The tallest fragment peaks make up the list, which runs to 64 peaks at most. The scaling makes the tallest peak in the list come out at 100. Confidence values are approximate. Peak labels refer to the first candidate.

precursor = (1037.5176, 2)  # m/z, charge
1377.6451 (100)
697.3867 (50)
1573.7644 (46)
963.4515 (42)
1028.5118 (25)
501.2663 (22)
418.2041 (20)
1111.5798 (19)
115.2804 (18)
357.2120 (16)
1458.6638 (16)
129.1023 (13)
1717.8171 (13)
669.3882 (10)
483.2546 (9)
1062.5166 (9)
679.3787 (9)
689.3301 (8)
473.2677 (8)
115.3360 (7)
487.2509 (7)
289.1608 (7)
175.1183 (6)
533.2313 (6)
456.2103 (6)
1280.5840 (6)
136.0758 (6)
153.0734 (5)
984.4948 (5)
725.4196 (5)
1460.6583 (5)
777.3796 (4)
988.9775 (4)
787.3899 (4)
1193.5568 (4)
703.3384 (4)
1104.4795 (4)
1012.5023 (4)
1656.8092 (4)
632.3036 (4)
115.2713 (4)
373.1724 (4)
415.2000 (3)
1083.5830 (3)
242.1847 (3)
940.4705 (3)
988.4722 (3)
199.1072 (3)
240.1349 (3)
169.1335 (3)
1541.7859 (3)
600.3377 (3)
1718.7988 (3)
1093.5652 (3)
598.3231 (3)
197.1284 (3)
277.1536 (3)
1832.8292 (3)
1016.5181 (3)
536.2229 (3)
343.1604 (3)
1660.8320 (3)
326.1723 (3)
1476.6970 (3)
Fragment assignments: 175.1183 y1 | 289.1608 y3 | 418.2041 y4 | 533.2313 y5 | 632.3036 y6 | 703.3384 y7 | 963.4515 y9 | 1062.5166 y10 | 1193.5568 y11 | 1280.5840 y12 | 1377.6451 y13 | 689.3301 y13++ | 1476.6970 y14 | 1573.7644 y15 | 787.3899 y15++ | 1717.8171 y17 | 1832.8292 y18 | 242.1847 b2 | 357.2120 b3 | 501.2663 b5 | 598.3231 b6 | 697.3867 b7 | 1012.5023 b10 | 1111.5798 b11 | 1541.7859 b15 | 1656.8092 b16 | 483.2546 b5-H2O | 679.3787 b7-H2O | 1093.5652 b11-H2O | 473.2677 a5 | 669.3882 a7 | 1083.5830 a11 | 1028.5118 precursor-H2O++ | 169.1335 int. PV-CO | 197.1284 int. PV | 373.1724 int. LDGS | 415.2000 int. VPSM | 136.0758 imm. Y
Assignment: KLDGSPVPSMVPYAVDEGGR - near certain, 99%
Theoretical neutral mass: 2073.0201 Da; Intensity explained: 78%; Bond coverage: 15 of 19; Order not fixed by the main ion series: K1-L2, G4-S5, P12-Y13

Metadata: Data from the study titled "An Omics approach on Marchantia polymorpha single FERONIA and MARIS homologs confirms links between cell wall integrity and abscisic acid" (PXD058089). The specimen is from Marchantia polymorpha. Sample details: run type: fraction series; material: thallus with rhizoids; pooled conditions: Tak-1, Tak-2, Mpfer-1, Mpmri-1; extract: strong cation exchange fractionation; fraction: SCX fraction 7. The digest was prepared with trypsin. Peptides were fragmented with HCD and the spectra were recorded on Q Exactive Plus.